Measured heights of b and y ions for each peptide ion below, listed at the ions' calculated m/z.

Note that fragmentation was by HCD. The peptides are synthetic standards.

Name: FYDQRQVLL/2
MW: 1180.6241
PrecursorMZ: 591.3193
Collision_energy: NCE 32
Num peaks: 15
132.102 12 y1+
245.186 33 y2+
311.139 19 b2+
355.666 2 b5++
419.696 32 b6++
426.166 7 b3+
469.230 8 b7++
628.414 10 y5+
710.326 16 b5+
756.473 48 y6+
838.384 54 b6+
871.500 100 y7+
937.453 87 b7+
1034.563 23 y8+
1050.537 17 b8+

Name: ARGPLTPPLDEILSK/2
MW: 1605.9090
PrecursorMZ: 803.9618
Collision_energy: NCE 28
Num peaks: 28
147.113 30 y1+
228.146 17 b2+
234.145 100 y2+
285.167 3 b3+
347.229 59 y3+
395.732 6 b8++
452.274 3 b9++
460.313 19 y4+
495.304 10 b5+
509.788 10 b10++
574.309 93 b11++
589.356 37 y5+
596.352 95 b6+
630.851 39 b12++
687.393 28 b13++
704.383 6 y6+
730.909 27 b14++
903.541 16 b9+
914.519 3 y8+
1011.572 60 y9+
1018.568 52 b10+
1112.620 9 y10+
1147.611 76 b11+
1260.695 55 b12+
1322.757 3 y12+
1373.779 62 b13+
1379.778 10 y13+
1460.811 18 b14+

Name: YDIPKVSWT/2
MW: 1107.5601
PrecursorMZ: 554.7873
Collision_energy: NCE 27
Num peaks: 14
120.066 21 y1+
279.098 47 b2+
306.145 4 y2+
359.200 4 y6++
392.182 7 b3+
415.742 5 y7++
495.258 4 b8++
620.340 4 y5+
716.398 5 b6+
717.393 100 y6+
803.430 8 b7+
830.477 16 y7+
945.504 8 y8+
989.509 12 b8+

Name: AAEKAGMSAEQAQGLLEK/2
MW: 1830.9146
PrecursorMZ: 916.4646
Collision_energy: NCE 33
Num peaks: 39
143.081 36 b2+
147.113 29 y1+
272.124 26 b3+
276.155 36 y2+
389.239 55 y3+
400.219 28 b4+
471.256 92 b5+
473.719 5 b10++
502.324 17 y4+
528.278 29 b6+
537.748 7 b11++
559.345 74 y5+
573.266 3 b12++
637.296 2 b13++
659.318 35 b7+
665.806 28 b14++
687.404 37 y6+
722.348 6 b15++
746.350 19 b8+
758.441 45 y7+
780.906 59 y15++
817.387 12 b9+
845.427 20 y16++
880.946 7 y17++
886.499 29 y8+
946.430 16 b10+
1015.542 33 y9+
1074.488 14 b11+
1086.579 36 y10+
1145.526 10 b12+
1173.611 77 y11+
1273.584 10 b13+
1304.651 23 y12+
1330.606 8 b14+
1361.673 100 y13+
1432.710 74 y14+
1443.690 9 b15+
1556.774 2 b16+
1560.805 5 y15+

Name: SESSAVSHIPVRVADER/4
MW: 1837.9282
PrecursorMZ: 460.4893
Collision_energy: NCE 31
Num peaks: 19
175.119 10 y1+
217.082 35 b2+
304.162 100 y2+
397.891 12 y10+++
426.902 14 y11+++
459.925 9 y12+++
471.262 44 y8++
474.256 2 b14+++
483.604 13 y13+++
512.615 10 y14+++
527.804 19 y9++
541.625 21 y15+++
589.294 3 y5+
596.333 24 y10++
639.849 73 y11++
689.383 30 y12++
724.902 22 y13++
768.418 6 y14++
941.516 2 y8+

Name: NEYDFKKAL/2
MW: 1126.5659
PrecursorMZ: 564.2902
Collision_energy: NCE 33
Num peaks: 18
132.102 24 y1+
203.139 26 y2+
244.093 100 b2+
303.702 7 y5++
331.234 50 y3+
361.216 7 y6++
407.156 20 b3+
442.747 29 y7++
459.329 28 y4+
507.269 16 y8++
522.183 10 b4+
606.397 36 y5+
669.251 3 b5+
721.424 40 y6+
884.488 66 y7+
925.441 7 b7+
996.479 5 b8+
1013.530 6 y8+

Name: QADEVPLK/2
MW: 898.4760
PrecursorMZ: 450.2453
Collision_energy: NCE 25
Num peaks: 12
147.113 22 y1+
200.103 6 b2+
260.197 7 y2+
350.697 5 y6++
357.250 100 y3+
386.216 2 y7++
444.173 1 b4+
456.318 31 y4+
543.241 2 b5+
585.361 13 y5+
700.388 33 y6+
771.425 9 y7+

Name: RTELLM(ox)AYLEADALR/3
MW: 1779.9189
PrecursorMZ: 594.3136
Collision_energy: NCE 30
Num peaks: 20
175.119 26 y1+
288.203 3 y2+
307.187 7 b5++
359.240 20 y3+
380.705 60 b6++
387.199 8 b3+
416.223 30 b7++
474.267 25 y4+
497.755 5 b8++
500.283 26 b4+
545.304 54 y5+
613.367 51 b5+
674.347 100 y6+
760.402 28 b6+
787.431 97 y7+
831.439 76 b7+
950.494 19 y8+
994.503 38 b8+
1021.531 18 y9+
1107.587 8 b9+

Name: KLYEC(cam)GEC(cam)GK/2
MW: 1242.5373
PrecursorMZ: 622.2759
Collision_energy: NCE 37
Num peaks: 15
147.113 26 y1+
204.134 28 y2+
242.186 13 b2+
364.165 89 y3+
405.250 11 b3+
493.208 11 y4+
534.292 4 b4+
550.229 48 y5+
710.260 67 y6+
751.344 2 b6+
839.302 48 y7+
880.387 11 b7+
1002.366 100 y8+
1097.439 7 b9+
1115.450 46 y9+

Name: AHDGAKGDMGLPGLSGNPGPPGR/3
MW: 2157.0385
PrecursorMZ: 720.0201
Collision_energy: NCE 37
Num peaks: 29
175.119 7 y1+
209.103 37 b2+
213.627 2 y4++
232.140 2 y2+
290.664 10 y6++
324.130 11 b3+
329.193 7 y3+
376.670 4 b8++
381.152 6 b4+
426.246 22 y4+
452.189 13 b5+
470.701 4 b10++
483.267 17 y5+
553.291 21 y12++
580.320 100 y6+
604.280 5 b13++
637.305 3 b7+
694.363 11 y7+
751.385 36 y8+
838.417 57 y9+
940.394 15 b10+
951.501 12 y10+
992.471 2 b22++
1008.522 32 y11+
1053.478 29 b11+
1105.575 58 y12+
1207.552 2 b13+
1275.680 2 y14+
1578.733 2 b17+

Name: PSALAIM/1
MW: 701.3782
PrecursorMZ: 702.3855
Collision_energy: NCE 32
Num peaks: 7
150.058 7 y1+
185.092 17 b2+
256.129 81 b3+
263.142 10 y2+
369.213 54 b4+
440.250 100 b5+
553.334 21 b6+